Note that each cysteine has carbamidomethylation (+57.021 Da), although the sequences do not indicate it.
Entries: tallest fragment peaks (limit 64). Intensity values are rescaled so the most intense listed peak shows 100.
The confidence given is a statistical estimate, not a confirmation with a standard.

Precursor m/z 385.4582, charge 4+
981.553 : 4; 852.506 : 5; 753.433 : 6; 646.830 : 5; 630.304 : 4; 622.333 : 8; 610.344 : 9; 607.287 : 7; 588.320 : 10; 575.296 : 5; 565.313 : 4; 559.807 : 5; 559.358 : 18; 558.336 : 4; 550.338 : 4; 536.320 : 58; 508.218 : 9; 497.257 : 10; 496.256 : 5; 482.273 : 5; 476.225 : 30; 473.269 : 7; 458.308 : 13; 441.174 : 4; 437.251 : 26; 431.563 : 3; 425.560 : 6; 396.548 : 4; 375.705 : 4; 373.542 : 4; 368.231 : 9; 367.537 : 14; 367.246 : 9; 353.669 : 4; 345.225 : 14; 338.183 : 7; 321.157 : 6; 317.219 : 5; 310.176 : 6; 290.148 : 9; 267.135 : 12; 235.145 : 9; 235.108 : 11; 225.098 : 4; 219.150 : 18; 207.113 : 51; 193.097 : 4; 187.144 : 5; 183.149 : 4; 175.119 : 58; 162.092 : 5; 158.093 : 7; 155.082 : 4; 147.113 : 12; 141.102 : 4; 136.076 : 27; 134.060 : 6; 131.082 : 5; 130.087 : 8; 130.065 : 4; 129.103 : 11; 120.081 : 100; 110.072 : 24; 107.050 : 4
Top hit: FVSSHEVGHTLGLR
ID confidence: 99%
Modified residues: none; Bond coverage: 9 of 13; Species: Segatella baroniae; Measured neutral mass: 1537.804 Da
Ions assigned: 110.072 is imm H, 120.081 is imm F, 158.093 is y1-17, 175.119 is y1, 219.150 is a2, 345.225 is y3, 373.542 is y10(3+), 431.563 is y12(3+), 441.174 is int. SSHE, 458.308 is y4, 482.273 is y9-18(2+), 559.358 is y5, 559.807 is y10(2+), 753.433 is y7, 852.506 is y8, 981.553 is y9

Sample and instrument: The biological material was derived from Segatella baroniae B14. Sample details: strain: B14; material: cells; medium: M2-B. Proteins were subjected to digestion with trypsin. MS instrument: Q Exactive HF | fragmentation: HCD.